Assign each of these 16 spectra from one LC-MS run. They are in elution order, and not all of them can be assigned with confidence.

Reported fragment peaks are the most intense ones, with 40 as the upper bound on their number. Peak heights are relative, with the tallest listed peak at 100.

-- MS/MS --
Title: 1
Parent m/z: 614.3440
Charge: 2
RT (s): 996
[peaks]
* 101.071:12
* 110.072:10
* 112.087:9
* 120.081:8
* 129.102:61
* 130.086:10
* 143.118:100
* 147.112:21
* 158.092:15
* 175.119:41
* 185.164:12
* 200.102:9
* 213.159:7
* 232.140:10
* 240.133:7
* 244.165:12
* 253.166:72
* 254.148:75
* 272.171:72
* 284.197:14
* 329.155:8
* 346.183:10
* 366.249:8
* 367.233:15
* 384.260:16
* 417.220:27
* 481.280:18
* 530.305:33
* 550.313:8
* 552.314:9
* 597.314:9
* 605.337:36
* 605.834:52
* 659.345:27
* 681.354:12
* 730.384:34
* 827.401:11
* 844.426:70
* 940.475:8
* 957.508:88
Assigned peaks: 957.508 = y9, 254.148 = b2-NH3, 253.166 = b2-H2O, 844.426 = y8, 605.834 = p-NH3++, 175.119 = y1, 605.337 = p-H2O++, 730.384 = y7, 530.305 = y5, 417.220 = y4, 659.345 = y6, 481.280 = b4-NH3, 384.260 = b3, 367.233 = b3-NH3, 158.092 = y1-NH3, 101.071 = a1, 681.354 = b6-NH3, 827.401 = y8-NH3, 232.140 = y2, 346.183 = y3, 552.314 = b5-NH3, 112.087 = Imm-R-NH3, 329.155 = y3-NH3, 366.249 = b3-H2O, 550.313 = y10++, 940.475 = y9-NH3
Possible sequences: {"QK(me)LNAEIANGR": "55%", "QK(me)LNAELANGR": "35%"}
Precursor neutral mass: 1226.673 Da

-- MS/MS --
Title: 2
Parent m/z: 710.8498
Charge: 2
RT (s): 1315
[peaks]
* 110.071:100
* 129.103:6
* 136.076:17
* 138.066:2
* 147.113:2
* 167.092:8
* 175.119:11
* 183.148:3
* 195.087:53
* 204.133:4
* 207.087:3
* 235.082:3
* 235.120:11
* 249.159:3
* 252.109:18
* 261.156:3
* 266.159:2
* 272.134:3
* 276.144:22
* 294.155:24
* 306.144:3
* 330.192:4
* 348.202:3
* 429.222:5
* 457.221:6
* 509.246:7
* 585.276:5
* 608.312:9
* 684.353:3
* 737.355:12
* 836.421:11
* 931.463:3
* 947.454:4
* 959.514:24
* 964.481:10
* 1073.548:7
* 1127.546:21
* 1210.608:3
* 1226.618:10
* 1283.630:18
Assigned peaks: 110.071 = Imm-H, 195.087 = b2, 252.109 = b3, 1283.630 = y11, 136.076 = Imm-Y, 737.355 = y6, 175.119 = y1, 836.421 = y7, 1226.618 = y10, 608.312 = y5, 167.092 = a2, 509.246 = y4, 684.353 = b6, 272.134 = y2-NH3
Possible sequences: {"HGGYR(me)VEVGYNR": "85%", "something unlisted": "15%"}
Precursor neutral mass: 1419.685 Da

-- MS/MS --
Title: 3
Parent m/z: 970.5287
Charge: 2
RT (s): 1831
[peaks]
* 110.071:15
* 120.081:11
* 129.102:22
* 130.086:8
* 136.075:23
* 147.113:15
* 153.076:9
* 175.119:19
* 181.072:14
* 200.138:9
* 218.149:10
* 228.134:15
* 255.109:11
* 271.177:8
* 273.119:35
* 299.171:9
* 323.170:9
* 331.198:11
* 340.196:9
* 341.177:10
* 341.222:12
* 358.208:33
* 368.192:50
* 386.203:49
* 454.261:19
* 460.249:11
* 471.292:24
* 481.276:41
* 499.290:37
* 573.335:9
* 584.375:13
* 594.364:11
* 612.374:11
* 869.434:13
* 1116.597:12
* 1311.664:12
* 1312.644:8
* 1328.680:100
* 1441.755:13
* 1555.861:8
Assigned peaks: none made
Possible sequences: no confident match
Precursor neutral mass: 1939.043 Da

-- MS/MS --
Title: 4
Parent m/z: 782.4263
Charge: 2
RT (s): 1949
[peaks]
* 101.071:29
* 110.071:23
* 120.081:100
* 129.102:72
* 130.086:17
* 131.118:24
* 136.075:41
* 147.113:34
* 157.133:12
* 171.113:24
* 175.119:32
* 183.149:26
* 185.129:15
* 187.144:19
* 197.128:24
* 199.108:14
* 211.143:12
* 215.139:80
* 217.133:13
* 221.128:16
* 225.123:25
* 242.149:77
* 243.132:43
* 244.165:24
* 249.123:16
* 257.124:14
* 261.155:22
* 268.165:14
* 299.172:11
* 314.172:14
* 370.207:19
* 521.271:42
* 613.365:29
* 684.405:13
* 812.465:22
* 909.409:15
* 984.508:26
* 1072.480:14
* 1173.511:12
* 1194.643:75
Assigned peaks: none made
Possible sequences: unidentified
Precursor neutral mass: 1562.838 Da

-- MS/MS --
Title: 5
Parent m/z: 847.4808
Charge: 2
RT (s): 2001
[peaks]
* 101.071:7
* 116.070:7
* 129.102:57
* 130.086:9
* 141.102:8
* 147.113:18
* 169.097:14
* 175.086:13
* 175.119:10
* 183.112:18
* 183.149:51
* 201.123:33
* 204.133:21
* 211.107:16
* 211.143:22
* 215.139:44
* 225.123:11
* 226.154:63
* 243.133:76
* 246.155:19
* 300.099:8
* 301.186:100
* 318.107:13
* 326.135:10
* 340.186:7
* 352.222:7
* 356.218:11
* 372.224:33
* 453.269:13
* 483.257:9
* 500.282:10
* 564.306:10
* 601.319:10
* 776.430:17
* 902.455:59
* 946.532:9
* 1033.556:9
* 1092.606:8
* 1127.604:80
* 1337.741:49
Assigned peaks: 1127.604 = y10, 243.133 = b2, 902.455 = y8, 1337.741 = y12, 215.139 = a2, 246.155 = y2, 453.269 = b4, 356.218 = b3, 225.123 = b2-H2O, 175.119 = y1, 564.306 = y10++
Possible sequences: {"EIIPIPKPSTEIEAR as its M+1 isotope": "60%", "EIIPIPKPSTELEAR as its M+1 isotope": "35%"}
Precursor neutral mass: 1692.947 Da (M+1 peak)

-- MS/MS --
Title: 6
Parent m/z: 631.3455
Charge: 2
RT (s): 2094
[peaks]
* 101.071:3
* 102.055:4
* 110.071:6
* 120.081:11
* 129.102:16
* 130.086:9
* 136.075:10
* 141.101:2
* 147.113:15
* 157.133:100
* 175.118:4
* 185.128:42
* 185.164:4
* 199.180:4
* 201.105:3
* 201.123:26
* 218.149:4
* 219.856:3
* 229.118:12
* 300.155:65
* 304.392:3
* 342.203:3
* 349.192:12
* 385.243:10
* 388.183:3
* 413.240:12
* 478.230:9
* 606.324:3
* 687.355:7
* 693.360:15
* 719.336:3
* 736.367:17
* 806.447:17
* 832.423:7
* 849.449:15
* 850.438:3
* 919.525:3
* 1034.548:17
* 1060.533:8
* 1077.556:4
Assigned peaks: 157.133 = a2, 300.155 = b3, 185.128 = b2, 201.123 = y2-NH3, 736.367 = y6, 129.102 = y1-H2O, 147.113 = y1, 849.449 = y7, 413.240 = b4, 229.118 = int ID, 349.192 = y3, 385.243 = a4, 478.230 = y4, 130.086 = y1-NH3, 1060.533 = y9-NH3, 832.423 = y7-NH3, 102.055 = Imm-E, 218.149 = y2, 1077.556 = y9, 342.203 = int IDL, 388.183 = int SK(carb)E, 719.336 = y6-NH3
Possible sequences: {"AIDLISK(carb)EMAK": "85%", "something unlisted": "15%"}
Precursor neutral mass: 1260.676 Da

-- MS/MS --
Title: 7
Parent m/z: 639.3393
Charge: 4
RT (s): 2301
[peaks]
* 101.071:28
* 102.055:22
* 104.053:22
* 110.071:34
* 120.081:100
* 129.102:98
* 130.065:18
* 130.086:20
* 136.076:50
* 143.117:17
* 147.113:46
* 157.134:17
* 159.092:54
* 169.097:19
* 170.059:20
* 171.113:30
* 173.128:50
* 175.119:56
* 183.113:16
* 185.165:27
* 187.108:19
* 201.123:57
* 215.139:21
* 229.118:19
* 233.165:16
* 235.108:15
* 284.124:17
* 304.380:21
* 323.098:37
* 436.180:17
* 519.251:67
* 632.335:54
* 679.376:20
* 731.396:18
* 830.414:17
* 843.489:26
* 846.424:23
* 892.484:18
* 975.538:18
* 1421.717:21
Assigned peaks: 519.251 = y4, 175.119 = y1, 159.092 = Imm-W, 632.335 = y5, 101.071 = Imm-Q, 846.424 = y7, 102.055 = Imm-E, 731.396 = y6
Possible sequences: {"WSKPEQLERPTLELDVLNTER as its M+1 isotope": "90%"}
Precursor neutral mass: 2553.328 Da (M+1 peak)

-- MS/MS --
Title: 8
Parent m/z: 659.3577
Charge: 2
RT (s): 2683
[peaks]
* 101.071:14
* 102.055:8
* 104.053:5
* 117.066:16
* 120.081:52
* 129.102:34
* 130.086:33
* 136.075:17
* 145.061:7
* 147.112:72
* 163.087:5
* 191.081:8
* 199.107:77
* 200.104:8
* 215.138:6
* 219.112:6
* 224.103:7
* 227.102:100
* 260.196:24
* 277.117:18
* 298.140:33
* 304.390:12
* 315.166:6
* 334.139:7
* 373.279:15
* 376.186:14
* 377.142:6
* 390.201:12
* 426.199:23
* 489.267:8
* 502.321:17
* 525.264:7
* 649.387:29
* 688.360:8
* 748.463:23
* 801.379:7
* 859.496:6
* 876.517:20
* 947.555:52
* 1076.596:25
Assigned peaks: none made
Possible sequences: unidentified
Precursor neutral mass: 1316.701 Da

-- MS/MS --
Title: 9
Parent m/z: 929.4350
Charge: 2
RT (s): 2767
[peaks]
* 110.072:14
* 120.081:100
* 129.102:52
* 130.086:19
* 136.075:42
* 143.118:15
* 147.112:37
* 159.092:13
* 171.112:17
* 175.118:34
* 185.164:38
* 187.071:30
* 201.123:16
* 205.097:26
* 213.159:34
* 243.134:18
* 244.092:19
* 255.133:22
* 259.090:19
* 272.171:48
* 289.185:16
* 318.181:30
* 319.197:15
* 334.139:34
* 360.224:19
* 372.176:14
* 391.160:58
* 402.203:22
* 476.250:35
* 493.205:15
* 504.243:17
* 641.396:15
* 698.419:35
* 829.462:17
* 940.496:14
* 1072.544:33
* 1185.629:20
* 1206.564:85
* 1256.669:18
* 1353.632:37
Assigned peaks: 120.081 = Imm-F, 1206.564 = y11, 391.160 = b4, 129.102 = y1-H2O, 1353.632 = y12, 147.112 = y1, 476.250 = a5, 334.139 = b3, 318.181 = int FGI, 187.071 = b2, 130.086 = y1-NH3, 504.243 = b5, 319.197 = y3
Possible sequences: {"GEFGIFPMDDNTTLATK as its M+1 isotope": "90%"}
Precursor neutral mass: 1856.855 Da (M+1 peak)

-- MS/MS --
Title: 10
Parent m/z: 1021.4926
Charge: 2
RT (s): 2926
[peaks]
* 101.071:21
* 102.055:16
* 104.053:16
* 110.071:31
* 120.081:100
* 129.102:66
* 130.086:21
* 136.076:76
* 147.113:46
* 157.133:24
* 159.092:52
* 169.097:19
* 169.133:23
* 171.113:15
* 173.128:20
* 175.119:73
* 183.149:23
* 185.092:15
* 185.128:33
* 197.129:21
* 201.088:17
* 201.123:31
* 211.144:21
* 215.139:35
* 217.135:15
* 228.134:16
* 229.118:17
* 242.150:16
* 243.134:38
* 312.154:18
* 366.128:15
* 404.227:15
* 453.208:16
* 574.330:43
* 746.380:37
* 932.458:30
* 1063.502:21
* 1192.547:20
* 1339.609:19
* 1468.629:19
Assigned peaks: 120.081 = Imm-F, 175.119 = y1, 159.092 = Imm-W, 574.330 = y5, 746.380 = y7, 215.139 = int IT, 185.128 = b2, 201.123 = int TV, 932.458 = y8, 157.133 = a2, 197.129 = int IT-H2O, 1063.502 = y9, 101.071 = Imm-Q, 173.128 = int TV-CO, 1192.547 = y10, 1339.609 = y11, 229.118 = int VE, 102.055 = Imm-E, 104.053 = Imm-M, 242.150 = int IQ, 404.227 = y3, 171.113 = int GI
Possible sequences: {"AITSTVEFEMWGDGIQTR as its M+1 isotope": "99%"}
Precursor neutral mass: 2040.971 Da (M+1 peak)

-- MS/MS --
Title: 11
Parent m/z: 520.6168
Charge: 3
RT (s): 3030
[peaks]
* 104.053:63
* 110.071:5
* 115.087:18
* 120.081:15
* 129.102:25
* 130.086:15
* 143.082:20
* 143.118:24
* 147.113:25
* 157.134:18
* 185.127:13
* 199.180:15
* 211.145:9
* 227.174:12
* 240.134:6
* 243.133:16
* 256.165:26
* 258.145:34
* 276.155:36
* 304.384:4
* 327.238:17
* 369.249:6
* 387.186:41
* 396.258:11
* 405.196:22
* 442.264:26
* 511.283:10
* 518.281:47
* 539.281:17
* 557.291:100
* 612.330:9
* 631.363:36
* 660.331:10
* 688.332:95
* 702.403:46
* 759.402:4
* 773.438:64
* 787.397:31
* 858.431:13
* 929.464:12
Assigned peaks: 557.291 = b5, 688.332 = b6, 773.438 = y7, 104.053 = Imm-M, 518.281 = y4, 702.403 = y6, 387.186 = y3-H2O, 276.155 = y2, 631.363 = y5, 258.145 = y2-H2O, 787.397 = b7, 256.165 = int AAL, 442.264 = b4, 129.102 = y1-H2O, 147.113 = y1, 405.196 = y3, 143.082 = int AA, 115.087 = int AA-CO, 157.134 = int AI-CO, 539.281 = b5-H2O, 327.238 = b3, 243.133 = int LE, 130.086 = y1-NH3, 199.180 = int LL-CO, 858.431 = b8, 185.127 = int AI, 227.174 = int LL, 929.464 = b9, 369.249 = int AALL, 759.402 = a7
Possible sequences: {"K(me)AIDDMVAALLEEK": "85%", "something unlisted": "15%"}
Precursor neutral mass: 1558.829 Da

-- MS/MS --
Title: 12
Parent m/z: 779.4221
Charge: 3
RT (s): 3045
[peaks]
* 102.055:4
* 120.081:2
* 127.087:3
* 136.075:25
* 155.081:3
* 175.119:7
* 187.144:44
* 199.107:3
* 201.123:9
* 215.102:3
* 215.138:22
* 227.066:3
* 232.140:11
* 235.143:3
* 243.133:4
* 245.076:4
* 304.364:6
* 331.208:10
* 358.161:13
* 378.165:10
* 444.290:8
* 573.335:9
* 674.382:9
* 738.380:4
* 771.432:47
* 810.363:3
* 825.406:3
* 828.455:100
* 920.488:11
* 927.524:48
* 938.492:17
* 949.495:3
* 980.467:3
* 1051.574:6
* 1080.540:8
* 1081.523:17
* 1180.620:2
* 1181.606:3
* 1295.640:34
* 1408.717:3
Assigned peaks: 828.455 = y8, 927.524 = y9, 771.432 = y7, 187.144 = a2, 1295.640 = b12, 215.138 = b2, 938.492 = b9, 358.161 = int LED, 920.488 = b9-H2O, 232.140 = y2, 331.208 = y3, 573.335 = y5, 674.382 = y6, 201.123 = int SI, 444.290 = y4, 175.119 = y1, 1051.574 = b10, 245.076 = int ED, 243.133 = int LE, 738.380 = b7, 102.055 = Imm-E, 825.406 = b8, 1408.717 = b13, 199.107 = int PT, 155.081 = int GP, 227.066 = int ED-H2O, 127.087 = int GP-CO, 1180.620 = b11
Possible sequences: {"TLTAVHDSILEDIVGPTEIVGR as its M+1 isotope": "99%"}
Precursor neutral mass: 2335.244 Da (M+1 peak)

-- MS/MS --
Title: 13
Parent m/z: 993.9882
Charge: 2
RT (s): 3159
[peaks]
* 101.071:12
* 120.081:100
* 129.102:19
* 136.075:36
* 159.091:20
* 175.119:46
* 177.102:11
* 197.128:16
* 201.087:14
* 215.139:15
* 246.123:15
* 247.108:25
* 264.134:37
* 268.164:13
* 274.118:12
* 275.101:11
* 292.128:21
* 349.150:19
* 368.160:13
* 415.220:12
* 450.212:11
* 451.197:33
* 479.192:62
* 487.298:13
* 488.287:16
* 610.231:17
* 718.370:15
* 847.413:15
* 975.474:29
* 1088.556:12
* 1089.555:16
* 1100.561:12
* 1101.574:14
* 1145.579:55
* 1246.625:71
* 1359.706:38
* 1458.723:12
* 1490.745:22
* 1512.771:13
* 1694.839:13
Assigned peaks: 120.081 = Imm-F, 1246.625 = y11, 479.192 = b4-NH3, 1145.579 = y10, 175.119 = y1, 1359.706 = y12, 264.134 = a2, 136.075 = Imm-Y, 975.474 = y8, 1490.745 = y13, 292.128 = b2, 349.150 = b3, 610.231 = b5-NH3, 197.128 = int LT-H2O, 1089.555 = y9 M+1, 718.370 = y6, 847.413 = y7, 215.139 = int LT, 201.087 = int EA, 1694.839 = y15, 368.160 = int YGF, 274.118 = b2-H2O, 1088.556 = y9, 101.071 = a1, 275.101 = b2-NH3
Possible sequences: {"QYGFMLTGLQETEEALR as its M+1 isotope": "99%"}
Precursor neutral mass: 1985.962 Da (M+1 peak)

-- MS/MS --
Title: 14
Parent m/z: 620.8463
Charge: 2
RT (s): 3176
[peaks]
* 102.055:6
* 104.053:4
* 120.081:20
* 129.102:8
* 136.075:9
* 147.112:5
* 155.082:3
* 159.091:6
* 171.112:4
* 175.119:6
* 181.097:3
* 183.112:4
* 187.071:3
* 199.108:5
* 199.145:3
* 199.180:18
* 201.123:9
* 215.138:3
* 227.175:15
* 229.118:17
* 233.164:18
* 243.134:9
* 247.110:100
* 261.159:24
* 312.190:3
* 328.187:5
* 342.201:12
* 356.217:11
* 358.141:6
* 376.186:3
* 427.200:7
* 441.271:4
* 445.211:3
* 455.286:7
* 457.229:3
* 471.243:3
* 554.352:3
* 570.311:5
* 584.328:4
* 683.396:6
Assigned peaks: 247.110 = y2, 199.180 = a2, 229.118 = int EV, 227.175 = b2, 342.201 = int LEV, 356.217 = b3, 201.123 = int EV-CO, 243.134 = int LE, 427.200 = y4-H2O, 455.286 = b4, 102.055 = Imm-E, 683.396 = b6, 328.187 = int EVV, 199.108 = int PT, 171.112 = int PT-CO, 104.053 = Imm-M, 441.271 = int LEVV, 457.229 = int EVVE, 445.211 = y4, 554.352 = b5, 215.138 = int LE-CO, 181.097 = int PT-H2O, 199.145 = int VV, 312.190 = int LPT
Possible sequences: {"ILEVVELPTPM": "99%"}
Precursor neutral mass: 1239.678 Da; Termini: one end was not made by the enzyme

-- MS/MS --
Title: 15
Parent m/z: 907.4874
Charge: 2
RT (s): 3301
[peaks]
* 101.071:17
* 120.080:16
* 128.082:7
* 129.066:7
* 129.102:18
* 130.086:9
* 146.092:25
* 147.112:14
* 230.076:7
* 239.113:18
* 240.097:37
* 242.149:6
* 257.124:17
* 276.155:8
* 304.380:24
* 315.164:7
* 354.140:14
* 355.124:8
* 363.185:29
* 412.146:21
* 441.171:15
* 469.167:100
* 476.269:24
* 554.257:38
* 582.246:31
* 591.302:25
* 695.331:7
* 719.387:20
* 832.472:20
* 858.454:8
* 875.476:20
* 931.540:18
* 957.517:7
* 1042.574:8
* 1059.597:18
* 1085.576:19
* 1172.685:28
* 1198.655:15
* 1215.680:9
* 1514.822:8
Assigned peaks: none made
Possible sequences: not identified
Precursor neutral mass: 1812.960 Da

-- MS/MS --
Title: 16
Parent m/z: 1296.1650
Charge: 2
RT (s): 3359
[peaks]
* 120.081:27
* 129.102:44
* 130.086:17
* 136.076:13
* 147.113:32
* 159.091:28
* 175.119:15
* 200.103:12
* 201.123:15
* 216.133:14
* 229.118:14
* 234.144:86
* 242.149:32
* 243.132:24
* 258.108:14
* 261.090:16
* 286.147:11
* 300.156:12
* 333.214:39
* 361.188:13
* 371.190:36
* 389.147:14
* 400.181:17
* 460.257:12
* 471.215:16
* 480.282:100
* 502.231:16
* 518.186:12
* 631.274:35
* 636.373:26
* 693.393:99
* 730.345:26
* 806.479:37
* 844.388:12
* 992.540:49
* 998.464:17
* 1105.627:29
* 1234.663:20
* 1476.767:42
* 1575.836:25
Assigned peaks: 480.282 = y4, 693.393 = y7, 234.144 = y2, 992.540 = y10, 129.102 = y1-H2O, 1476.767 = y14, 333.214 = y3, 806.479 = y8, 371.190 = b4, 242.149 = b3, 147.113 = y1, 1105.627 = y11, 120.081 = Imm-F, 636.373 = y6, 1575.836 = y15, 243.132 = int IE, 1234.663 = y12, 130.086 = y1-NH3, 216.133 = y2-H2O, 258.108 = int QE, 361.188 = int GGVF, 300.156 = int ELG
Possible sequences: {"GAIEM(ox)E(me)VNK(me)VNQELGEIGGVFVSK": "75%", "GAIE(me)M(ox)E(me)VNKVNQELGEIGGVFVSK": "5%", "GAIE(me)M(ox)EVNK(me)VNQELGEIGGVFVSK": "5%", "something unlisted": "15%"}
Precursor neutral mass: 2590.315 Da

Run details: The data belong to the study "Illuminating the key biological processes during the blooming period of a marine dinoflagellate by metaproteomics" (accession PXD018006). The analysed material came from Prorocentrum donghaiense. Recorded for this sample: material: cells (field phytoplankton); setting: coastal sea, dinoflagellate bloom area; extract: tryptic peptides, high-pH reversed-phase fraction. Protein cleavage by trypsin. Instrument: Q Exactive HF (fragmentation by HCD).